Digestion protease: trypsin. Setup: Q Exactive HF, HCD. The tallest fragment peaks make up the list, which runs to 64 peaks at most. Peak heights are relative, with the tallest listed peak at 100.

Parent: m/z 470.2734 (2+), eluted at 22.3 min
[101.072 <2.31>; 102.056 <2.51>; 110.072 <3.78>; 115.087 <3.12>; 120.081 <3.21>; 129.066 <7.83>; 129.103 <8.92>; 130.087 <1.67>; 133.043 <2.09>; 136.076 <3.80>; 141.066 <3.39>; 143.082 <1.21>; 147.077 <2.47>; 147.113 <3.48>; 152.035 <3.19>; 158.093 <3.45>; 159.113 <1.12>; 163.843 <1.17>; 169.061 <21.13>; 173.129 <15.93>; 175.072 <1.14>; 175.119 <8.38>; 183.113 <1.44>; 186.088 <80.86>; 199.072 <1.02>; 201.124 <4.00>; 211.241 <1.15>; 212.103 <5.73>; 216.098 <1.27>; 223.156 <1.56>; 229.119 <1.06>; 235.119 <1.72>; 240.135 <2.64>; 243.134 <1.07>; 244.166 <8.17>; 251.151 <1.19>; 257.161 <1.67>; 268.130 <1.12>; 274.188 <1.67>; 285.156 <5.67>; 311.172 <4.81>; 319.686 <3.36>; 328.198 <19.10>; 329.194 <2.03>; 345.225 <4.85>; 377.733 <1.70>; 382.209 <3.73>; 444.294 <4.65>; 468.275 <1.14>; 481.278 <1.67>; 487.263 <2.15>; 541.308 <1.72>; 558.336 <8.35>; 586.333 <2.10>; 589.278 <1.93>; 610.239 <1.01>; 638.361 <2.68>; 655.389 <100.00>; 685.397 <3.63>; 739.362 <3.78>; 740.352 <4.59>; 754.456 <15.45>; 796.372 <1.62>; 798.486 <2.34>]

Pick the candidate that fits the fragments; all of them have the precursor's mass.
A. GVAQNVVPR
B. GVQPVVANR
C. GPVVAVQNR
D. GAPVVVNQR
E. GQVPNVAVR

E - GQVPNVAVR.

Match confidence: almost certain
Peaks accounted for:
Imm-Q 101.072
a2 158.093
b2-NH3 169.061
y1 175.119
b2 186.088
internal-PN 212.103
a3 257.161
b3-NH3 268.130
y2 274.188
b3 285.156
internal-VPN 311.172
y6-NH3^2 319.686
y6^2 328.198
y3 345.225
y7^2 377.733
b4 382.209
y4 444.294
internal-PNVAV 481.278
y5-NH3 541.308
y5 558.336
y6-NH3 638.361
y6 655.389
y7 754.456